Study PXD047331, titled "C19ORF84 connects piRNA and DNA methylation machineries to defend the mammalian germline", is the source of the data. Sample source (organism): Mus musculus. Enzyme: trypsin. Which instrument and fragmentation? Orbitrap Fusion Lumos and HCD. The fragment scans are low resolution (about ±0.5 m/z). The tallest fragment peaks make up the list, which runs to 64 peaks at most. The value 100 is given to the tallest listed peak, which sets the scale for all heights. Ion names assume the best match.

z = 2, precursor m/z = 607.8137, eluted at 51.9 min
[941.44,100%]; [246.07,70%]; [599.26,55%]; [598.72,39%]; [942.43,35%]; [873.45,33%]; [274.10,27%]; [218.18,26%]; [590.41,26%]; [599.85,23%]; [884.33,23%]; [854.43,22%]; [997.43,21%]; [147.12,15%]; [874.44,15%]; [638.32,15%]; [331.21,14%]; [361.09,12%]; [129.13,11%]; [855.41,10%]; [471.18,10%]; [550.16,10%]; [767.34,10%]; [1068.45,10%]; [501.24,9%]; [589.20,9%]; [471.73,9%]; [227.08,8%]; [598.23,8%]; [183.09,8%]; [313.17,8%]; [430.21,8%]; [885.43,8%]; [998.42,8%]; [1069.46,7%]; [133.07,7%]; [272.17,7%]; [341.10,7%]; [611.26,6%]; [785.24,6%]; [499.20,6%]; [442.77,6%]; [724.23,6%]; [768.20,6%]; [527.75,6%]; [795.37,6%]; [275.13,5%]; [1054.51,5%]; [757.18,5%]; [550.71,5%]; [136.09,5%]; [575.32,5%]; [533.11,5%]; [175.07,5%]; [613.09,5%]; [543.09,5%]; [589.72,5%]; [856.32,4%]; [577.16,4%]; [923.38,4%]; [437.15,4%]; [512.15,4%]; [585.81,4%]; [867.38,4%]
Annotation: 147.12 y1 +K, 218.18 y2 +A, 331.21 y3 +I, 501.24 y5 +AV, 638.32 y6 +H, 767.34 y7 +E, 854.43 y8 +S, 941.44 y9 +S, 471.18 y9^2+, 1054.51 y10 +L, 527.75 y10^2+, 274.10 b2 +C(cam)L, 361.09 b3 +S, 577.16 b5 +SE, 785.24 b7 +HA, 884.33 b8 +V, 997.43 b9 +I, 1068.45 b10 +A, 129.13 y1-18, 313.17 y3-18, 923.38 y9-18, 133.07 a1, 246.07 a2, 598.72 parent-18^2+, 768.20 y7 isotope, 855.41 y8 isotope, 885.43 b8 isotope, 942.43 y9 isotope, 998.42 b9 isotope, 1069.46 b10 isotope
Best hit: C(cam)LSSEHAVIAK (confidence 99%)
Molecular formula: C51H87N15O17S; Monoisotopic mass: 1213.6125 Da; Backbone bonds with an ion: 10 of 10; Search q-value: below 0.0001; Protein: Ubiquitin carboxyl-terminal hydrolase 28 (Usp28, Q5I043); Neutral mass: 1213.613 Da; Stretches of unproven order: none